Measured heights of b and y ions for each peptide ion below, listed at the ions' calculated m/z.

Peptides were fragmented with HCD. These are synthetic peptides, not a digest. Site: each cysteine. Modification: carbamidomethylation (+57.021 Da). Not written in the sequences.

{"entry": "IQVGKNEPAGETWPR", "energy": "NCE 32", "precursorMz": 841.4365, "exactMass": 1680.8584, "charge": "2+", "peaks": [[175.119, 600, "y1"], [242.150, 7202, "b2"], [272.172, 1400, "y2"], [341.218, 1100, "b3"], [398.240, 300, "b4"], [458.251, 500, "y3"], [559.299, 1200, "y4"], [640.378, 700, "b6"], [642.820, 700, "y11^2+"], [671.331, 1400, "y12^2+"], [720.865, 3301, "y13^2+"], [745.363, 1100, "y6"], [769.420, 1100, "b7"], [784.894, 900, "y14^2+"], [816.400, 600, "y7"], [913.453, 10000, "y8"], [1042.495, 3401, "y9"], [1156.538, 6602, "y10"], [1284.633, 900, "y11"], [1341.655, 4299, "y12"], [1440.723, 3601, "y13"]]}

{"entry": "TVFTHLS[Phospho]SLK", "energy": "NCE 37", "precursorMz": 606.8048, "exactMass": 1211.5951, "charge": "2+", "peaks": [[147.113, 4500, "y1"], [201.123, 10000, "b2"], [260.197, 1801, "y2"], [348.192, 1200, "b3"], [382.689, 600, "y6^2+"], [586.298, 1700, "b5"], [627.311, 600, "y5"], [699.382, 1500, "b6"], [764.370, 900, "y6"], [865.418, 400, "y7"], [1012.486, 1100, "y8"]]}

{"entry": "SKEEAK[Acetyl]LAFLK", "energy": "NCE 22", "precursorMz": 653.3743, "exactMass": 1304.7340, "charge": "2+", "peaks": [[147.113, 1801, "y1"], [216.134, 5498, "b2"], [260.197, 1100, "y2"], [345.177, 1700, "b3"], [407.265, 1801, "y3"], [474.219, 700, "b4"], [478.302, 500, "y4"], [545.257, 700, "b5"], [591.386, 600, "y5"], [609.858, 1000, "y10^2+"], [715.362, 800, "b6"], [761.492, 600, "y6"], [828.446, 800, "b7"], [832.529, 2900, "y7"], [899.483, 2400, "b8"], [961.572, 3401, "y8"], [1046.552, 1899, "b9"], [1090.614, 10000, "y9"], [1159.636, 3201, "b10"]]}